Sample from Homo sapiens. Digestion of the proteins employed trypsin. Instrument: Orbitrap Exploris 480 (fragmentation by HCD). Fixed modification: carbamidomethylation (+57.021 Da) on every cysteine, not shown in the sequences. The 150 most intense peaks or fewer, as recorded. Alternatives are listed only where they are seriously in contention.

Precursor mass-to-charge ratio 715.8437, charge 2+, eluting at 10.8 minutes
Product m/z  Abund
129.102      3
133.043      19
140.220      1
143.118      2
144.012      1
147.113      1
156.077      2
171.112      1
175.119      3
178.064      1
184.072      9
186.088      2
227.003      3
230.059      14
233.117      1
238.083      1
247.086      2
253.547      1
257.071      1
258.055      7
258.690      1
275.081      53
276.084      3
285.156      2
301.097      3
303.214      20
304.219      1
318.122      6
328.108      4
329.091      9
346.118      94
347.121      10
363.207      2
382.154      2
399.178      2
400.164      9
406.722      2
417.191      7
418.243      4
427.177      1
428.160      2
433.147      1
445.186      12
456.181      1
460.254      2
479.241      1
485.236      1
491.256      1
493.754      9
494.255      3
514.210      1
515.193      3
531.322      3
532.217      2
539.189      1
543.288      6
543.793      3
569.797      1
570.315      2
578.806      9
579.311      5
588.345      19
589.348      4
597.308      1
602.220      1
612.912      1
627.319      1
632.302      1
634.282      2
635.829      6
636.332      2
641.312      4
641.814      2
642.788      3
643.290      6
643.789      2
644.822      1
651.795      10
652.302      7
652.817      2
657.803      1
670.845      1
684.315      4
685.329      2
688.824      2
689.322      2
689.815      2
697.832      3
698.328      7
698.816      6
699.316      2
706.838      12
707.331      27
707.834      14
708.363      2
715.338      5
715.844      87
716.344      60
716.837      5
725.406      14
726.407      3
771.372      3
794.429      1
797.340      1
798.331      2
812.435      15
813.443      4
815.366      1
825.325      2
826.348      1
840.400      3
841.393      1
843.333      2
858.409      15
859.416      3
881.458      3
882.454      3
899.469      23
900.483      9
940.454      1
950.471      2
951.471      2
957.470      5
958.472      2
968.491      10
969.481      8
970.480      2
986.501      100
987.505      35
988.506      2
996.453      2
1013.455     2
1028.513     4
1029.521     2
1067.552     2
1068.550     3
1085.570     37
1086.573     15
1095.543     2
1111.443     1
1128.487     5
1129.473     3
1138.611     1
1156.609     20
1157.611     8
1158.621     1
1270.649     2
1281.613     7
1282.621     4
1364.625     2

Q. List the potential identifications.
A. {"CNAVSSSHGLDRK": 0.99}

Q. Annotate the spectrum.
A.
- y(1), 147.11
- y(2), 303.21
- y(3), 418.24
- y(4), 531.32
- y(5), 588.35
- y(6), 725.41
- y(6)(2+), 363.21
- y(7), 812.44
- y(7)(2+), 406.72
- y(8), 899.47
- y(9), 986.50
- y(9)(2+), 493.75
- y(10), 1085.57
- y(10)(2+), 543.29
- y(11), 1156.61
- y(11)(2+), 578.81
- y(12), 1270.65
- y(12)(2+), 635.83
- b(2), 275.08
- b(3), 346.12
- b(4), 445.19
- b(5), 532.22
- b(10), 1013.46
- b(12)(2+), 642.79
- y(1)-18, 129.10
- y(7)-18, 794.43
- y(8)-18, 881.46
- y(9)-18, 968.49
- y(9)-17, 969.48
- y(9)-17(2+), 485.24
- y(10)-18, 1067.55
- y(10)-17, 1068.55
- y(11)-18(2+), 569.80
- y(12)-17(2+), 627.32
- b(2)-18, 257.07
- b(2)-17, 258.06
- b(3)-18, 328.11
- b(3)-17, 329.09
- b(4)-18, 427.18
- b(4)-17, 428.16
- b(5)-18, 514.21
- b(5)-17, 515.19
- b(6)-17, 602.22
- b(8)-18, 825.33
- b(11)-17, 1111.44
- b(12)-17(2+), 634.28
- a(1), 133.04
- a(2), 247.09
- a(3), 318.12
- a(4), 417.19
- p-18(2+), 706.84
- p-17(2+), 707.33
- p(2+), 715.84
- int(AV-28), 143.12
- int(AV), 171.11
- int(NA), 186.09
- int(NAV), 285.16
- b(2) M+1, 276.08
- y(2) M+1, 304.22
- b(3) M+1, 347.12
- y(9)(2+) M+1, 494.26
- y(10)(2+) M+1, 543.79
- y(11)(2+) M+1, 579.31
- y(5) M+1, 589.35
- y(12)(2+) M+1, 636.33
- p-17(2+) M+1, 707.83
- p(2+) M+1, 716.34
- y(6) M+1, 726.41
- y(7) M+1, 813.44
- y(8)-18 M+1, 882.45
- y(9)-17 M+1, 970.48
- y(9) M+1, 987.51
- y(9) M+2, 988.51
- y(10) M+1, 1086.57
- y(11) M+1, 1157.61
- y(11) M+2, 1158.62